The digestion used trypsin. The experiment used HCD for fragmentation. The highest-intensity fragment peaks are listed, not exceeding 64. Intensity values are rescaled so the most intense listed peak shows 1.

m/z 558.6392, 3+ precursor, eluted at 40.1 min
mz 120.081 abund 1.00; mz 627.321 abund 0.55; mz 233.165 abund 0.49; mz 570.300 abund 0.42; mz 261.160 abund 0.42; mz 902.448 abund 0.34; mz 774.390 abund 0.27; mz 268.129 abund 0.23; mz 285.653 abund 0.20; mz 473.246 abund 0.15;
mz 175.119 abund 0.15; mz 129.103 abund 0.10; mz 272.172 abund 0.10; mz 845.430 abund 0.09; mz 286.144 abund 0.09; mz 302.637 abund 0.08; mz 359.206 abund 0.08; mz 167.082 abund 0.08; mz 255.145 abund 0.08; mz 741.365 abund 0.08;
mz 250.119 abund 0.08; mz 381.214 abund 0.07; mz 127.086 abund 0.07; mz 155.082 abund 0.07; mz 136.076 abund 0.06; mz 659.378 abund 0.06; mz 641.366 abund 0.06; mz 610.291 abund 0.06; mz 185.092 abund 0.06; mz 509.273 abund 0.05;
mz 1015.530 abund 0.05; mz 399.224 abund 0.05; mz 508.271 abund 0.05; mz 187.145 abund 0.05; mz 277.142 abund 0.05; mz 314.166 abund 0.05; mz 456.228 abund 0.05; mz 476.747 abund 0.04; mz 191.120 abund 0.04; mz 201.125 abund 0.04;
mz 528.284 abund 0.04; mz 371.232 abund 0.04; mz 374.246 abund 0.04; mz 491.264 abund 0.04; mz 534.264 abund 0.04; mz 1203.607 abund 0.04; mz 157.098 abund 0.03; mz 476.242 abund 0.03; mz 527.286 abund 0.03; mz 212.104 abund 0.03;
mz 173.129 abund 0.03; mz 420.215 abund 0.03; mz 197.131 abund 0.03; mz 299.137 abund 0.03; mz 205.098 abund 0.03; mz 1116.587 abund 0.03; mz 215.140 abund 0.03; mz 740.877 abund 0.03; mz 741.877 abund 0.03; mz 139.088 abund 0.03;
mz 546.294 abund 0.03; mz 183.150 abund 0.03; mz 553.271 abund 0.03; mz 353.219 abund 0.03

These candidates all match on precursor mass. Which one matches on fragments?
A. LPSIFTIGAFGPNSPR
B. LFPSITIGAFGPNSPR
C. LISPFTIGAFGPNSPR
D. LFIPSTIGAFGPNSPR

It's D: LFIPSTIGAFGPNSPR. Ion types: b and y; matched: 15 for A, 16 for B, 15 for C and 18 for D.

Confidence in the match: 99%
Peak identities: 175.119 y1; 272.172 y2; 359.206 y3; 473.246 y4; 570.300 y5; 285.653 y5++; 627.321 y6; 314.166 y6++; 774.390 y7; 845.430 y8; 902.448 y9; 1015.530 y10; 508.271 y10++; 1116.587 y11; 1203.607 y12; 261.160 b2; 374.246 b3; 659.378 b6; 255.145 y2-NH3; 553.271 y5-NH3; 277.142 y5-NH3++; 610.291 y6-NH3; 641.366 b6-H2O; 233.165 a2; 127.086 int. GP-CO; 155.082 int. GP; 157.098 int. PS-CO; 167.082 int. PS-H2O; 185.092 int. PS; 187.145 int. TI-CO; 197.131 int. TI-H2O; 205.098 int. FG; 212.104 int. PN; 215.140 int. TI; 299.137 int. PNS; 399.224 int. IPST; 527.286 int. PSTIGA; 120.081 Imm-F